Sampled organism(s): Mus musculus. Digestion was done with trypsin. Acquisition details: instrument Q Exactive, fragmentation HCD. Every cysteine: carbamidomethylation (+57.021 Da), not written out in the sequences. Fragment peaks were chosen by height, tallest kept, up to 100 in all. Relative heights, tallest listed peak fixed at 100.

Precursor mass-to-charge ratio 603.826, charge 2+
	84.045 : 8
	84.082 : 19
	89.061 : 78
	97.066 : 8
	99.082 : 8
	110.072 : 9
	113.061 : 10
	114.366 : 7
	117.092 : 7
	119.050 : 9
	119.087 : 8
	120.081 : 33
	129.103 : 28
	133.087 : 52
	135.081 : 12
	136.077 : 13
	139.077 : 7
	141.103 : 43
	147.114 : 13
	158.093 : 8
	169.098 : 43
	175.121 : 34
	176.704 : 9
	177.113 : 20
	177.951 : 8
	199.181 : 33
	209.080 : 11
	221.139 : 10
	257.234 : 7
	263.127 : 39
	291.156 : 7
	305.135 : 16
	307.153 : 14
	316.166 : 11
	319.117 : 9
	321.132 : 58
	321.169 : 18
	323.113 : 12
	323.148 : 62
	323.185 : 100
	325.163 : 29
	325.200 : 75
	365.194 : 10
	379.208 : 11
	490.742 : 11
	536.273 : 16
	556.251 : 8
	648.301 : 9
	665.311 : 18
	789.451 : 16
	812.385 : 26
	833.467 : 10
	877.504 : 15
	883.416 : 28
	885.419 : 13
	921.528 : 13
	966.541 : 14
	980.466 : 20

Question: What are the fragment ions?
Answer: imm(E-H2O) = 84.045; imm(F) = 120.081; y1-NH3 = 158.093; y1 = 175.121; a2 = 199.181; y8++ = 490.742; y4 = 536.273; y5-NH3 = 648.301; y5 = 665.311; y6 = 812.385; y7 = 883.416; y8 = 980.466

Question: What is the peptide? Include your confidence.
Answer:
- LIPAFEMVMR: firm

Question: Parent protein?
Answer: LIM domain only protein 3 (Lmo3, Q8BZL8), residues 83 to 92; number of other genes with the same peptide: 1.

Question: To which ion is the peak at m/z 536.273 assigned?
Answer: The signal at m/z 536.273 corresponds to y4, namely the last 4 residues (MVMR), charge 1+.

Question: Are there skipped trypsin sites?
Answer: No, none.

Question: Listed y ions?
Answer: y1, y4, y5, y6, y7 and y8.